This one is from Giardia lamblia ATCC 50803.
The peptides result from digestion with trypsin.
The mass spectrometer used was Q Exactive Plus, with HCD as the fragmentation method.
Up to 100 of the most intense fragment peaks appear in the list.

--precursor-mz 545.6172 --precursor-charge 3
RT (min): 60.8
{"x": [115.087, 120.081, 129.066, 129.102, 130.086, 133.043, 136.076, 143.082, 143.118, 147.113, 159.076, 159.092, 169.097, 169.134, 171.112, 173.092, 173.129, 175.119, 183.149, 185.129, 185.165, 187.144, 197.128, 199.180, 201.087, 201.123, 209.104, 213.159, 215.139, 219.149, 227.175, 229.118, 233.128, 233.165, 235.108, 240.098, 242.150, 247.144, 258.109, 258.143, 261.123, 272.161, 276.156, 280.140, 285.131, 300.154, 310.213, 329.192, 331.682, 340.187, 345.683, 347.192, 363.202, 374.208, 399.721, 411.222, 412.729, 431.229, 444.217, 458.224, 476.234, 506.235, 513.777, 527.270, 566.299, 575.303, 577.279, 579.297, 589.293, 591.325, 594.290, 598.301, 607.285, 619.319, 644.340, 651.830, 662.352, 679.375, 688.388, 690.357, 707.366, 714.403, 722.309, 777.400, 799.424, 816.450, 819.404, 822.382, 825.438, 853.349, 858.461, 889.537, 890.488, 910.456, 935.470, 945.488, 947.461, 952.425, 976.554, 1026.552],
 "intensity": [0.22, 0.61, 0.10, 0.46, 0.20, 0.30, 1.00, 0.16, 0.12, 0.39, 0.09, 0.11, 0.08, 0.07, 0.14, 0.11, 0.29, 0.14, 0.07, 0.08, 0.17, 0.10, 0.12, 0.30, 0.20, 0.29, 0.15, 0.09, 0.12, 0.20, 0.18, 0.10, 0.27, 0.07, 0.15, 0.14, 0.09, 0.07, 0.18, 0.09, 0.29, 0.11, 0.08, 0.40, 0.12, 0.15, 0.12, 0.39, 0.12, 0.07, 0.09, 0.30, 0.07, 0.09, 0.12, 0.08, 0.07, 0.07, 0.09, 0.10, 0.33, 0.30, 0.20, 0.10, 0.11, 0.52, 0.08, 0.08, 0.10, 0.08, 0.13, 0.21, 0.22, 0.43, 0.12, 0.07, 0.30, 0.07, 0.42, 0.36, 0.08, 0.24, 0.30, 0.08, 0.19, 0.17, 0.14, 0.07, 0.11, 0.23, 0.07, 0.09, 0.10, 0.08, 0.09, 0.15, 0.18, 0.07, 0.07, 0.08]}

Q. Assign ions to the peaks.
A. 129.10 (y1-H2O+); 130.09 (y1-NH3+); 147.11 (y1+); 209.10 (b2+); 258.14 (y2-H2O+); 276.16 (y2+); 280.14 (b3+); 300.15 (int(VEA)); 340.19 (int(PEL)); 345.68 (b7++); 347.19 (y3+); 399.72 (y7-H2O++); 411.22 (int(APEL)); 458.22 (y4-H2O+); 476.23 (y4+); 506.24 (b5+); 575.30 (y5+); 591.33 (a6+); 619.32 (b6+); 688.39 (y6+); 690.36 (b7+); 799.42 (y7-NH3+); 816.45 (y7+); 819.40 (b8+); 945.49 (y8+); 947.46 (b9+)

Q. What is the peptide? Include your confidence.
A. {"AHAPELAEQLVEAEK": "99%"}
Probably mixed in: LLQSNGAVMDYDGPR (3+, m/z 545.93): 175.12 (y1+); 227.18 (b2+); 329.19 (y3+); 444.22 (y4+); 607.29 (y5+); 722.31 (y6+); 853.35 (y7+); 952.43 (y8+)